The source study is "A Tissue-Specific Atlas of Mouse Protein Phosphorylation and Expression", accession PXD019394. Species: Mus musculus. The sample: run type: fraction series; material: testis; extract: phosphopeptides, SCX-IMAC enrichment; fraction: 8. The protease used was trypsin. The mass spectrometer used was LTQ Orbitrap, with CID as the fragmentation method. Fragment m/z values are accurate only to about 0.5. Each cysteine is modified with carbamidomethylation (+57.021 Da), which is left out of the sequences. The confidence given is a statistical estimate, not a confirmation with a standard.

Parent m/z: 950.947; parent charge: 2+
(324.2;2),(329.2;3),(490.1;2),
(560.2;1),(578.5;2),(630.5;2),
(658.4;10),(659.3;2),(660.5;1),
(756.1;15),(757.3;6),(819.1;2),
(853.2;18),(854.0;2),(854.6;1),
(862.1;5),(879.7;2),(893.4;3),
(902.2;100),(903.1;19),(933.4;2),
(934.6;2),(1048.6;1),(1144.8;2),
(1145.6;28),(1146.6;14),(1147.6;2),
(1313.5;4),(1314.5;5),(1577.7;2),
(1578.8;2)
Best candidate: RS(ph)PS(ph)PAPPPPPPPPPPR, strong
Modified residues: phosphorylation on S2 and phosphorylation on S4 | Elemental formula: C81H127N23O26P2 | Bond coverage: 4 of 16 | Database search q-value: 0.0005 | Protein: Serine/arginine repetitive matrix protein 1 (Srrm1, Q52KI8) | Organism: Mus musculus | Residues whose order the peaks leave open: R1-S2, P3-S4, P5-A6, P8-R17
Marked peaks: {"b2": 324.2, "b4-H3PO4": 490.1, "b6-H3PO4": 658.4, "b6-H3PO4 iso1": 659.3, "b6": 756.1, "b7": 853.2, "precursor-H3PO4++": 902.2, "y11": 1145.6, "y11 iso1": 1146.6, "y13": 1313.5, "y15": 1577.7, "y15 iso1": 1578.8}